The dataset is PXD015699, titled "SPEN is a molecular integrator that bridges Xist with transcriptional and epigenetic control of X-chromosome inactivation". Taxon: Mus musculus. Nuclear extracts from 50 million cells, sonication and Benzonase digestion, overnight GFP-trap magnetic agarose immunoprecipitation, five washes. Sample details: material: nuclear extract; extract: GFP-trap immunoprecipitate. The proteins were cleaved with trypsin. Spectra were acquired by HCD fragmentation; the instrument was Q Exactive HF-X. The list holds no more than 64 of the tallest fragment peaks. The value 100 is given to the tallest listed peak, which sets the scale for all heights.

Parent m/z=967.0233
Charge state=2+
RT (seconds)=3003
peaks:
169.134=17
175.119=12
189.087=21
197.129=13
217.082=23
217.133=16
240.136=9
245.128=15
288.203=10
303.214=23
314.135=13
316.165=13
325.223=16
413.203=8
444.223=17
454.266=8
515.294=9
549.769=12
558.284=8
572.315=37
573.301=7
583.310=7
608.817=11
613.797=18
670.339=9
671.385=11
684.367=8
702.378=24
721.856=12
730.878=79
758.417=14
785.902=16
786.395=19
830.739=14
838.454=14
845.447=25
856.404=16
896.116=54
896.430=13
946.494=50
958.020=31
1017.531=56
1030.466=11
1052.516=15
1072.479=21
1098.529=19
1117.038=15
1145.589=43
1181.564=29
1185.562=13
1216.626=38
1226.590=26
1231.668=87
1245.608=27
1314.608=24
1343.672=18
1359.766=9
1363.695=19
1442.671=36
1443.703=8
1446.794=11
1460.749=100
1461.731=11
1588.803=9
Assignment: EKTQSKPFSIQELELR
Probability correct: 0.90
Formula: C85H141N23O28 | Precursor mass error: +0.2 ppm | Bonds covered: 7 of 15 | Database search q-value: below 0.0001 | Protein match: Nuclear receptor corepressor 2 (Ncor2, Q9WU42) | Location: 1978-1993 | Organism: Mus musculus | Precursor neutral mass: 1932.032 Da | Residues the ladder does not order: E1-K2, T3-Q4, P7-F8, S9-E14
Annotated peaks:
175.12  y1
240.14  b2-H2O
288.20  y2
671.39  y11-H2O²⁺
684.37  b6-H2O
702.38  b6
838.45  y14²⁺
946.49  b8
958.02  precursor-H2O²⁺
1231.67  y10
1359.77  y11
1446.79  y12